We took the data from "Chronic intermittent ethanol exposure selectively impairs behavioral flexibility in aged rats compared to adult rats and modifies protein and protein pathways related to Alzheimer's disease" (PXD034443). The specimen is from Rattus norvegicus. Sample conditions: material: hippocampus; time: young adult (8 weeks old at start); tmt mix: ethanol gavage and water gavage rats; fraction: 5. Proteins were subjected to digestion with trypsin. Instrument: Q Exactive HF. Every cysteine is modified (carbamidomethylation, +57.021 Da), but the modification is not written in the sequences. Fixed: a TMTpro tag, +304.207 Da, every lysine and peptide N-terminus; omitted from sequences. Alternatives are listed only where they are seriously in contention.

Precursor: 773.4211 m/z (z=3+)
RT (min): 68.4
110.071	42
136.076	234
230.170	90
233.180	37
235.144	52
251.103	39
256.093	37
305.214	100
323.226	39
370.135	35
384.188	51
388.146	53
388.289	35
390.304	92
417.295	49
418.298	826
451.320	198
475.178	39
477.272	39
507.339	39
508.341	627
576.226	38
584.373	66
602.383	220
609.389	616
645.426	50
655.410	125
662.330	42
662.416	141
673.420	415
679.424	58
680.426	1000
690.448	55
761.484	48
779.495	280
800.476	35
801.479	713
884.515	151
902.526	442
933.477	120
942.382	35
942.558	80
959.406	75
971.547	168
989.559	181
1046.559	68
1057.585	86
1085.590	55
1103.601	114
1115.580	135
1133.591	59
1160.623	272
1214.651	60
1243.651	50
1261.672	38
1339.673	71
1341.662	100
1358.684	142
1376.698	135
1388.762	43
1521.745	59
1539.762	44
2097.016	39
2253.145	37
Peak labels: Y immonium 136.076, cleaved tag 305.214, int. PSAQ 384.188, int. NGTD 388.146, a1 390.304, b1 418.298, y1 451.320, y2 508.341, b3-H2O 584.373, b3 602.383, y3 609.389, a4 645.426, b4-H2O 655.410, y4-H2O 662.416, b4 673.420, y4 680.426, y5-H2O 761.484, y5 779.495, b5 801.479, b6-H2O 884.515, b6 902.526, y6 942.558, b7-H2O 971.547, b7 989.559, y7 1057.585, b8-H2O 1085.590, b8 1103.601, b9 1160.623, b10-H2O 1243.651, b10 1261.672, b11-H2O 1358.684, b11 1376.698, b12-H2O 1521.745, b12 1539.762
Leading candidate: LPSAQTSNGTDYVATGK
P(correct): 99%
PTMs: only the fixed ones
Mass error: +0.2 ppm
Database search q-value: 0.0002
From protein: Proline-rich coiled-coil 2C (Prrc2c, A0ABK0LXS5)
Location: 1924-1940
Order not shown by the fragments: P2-S3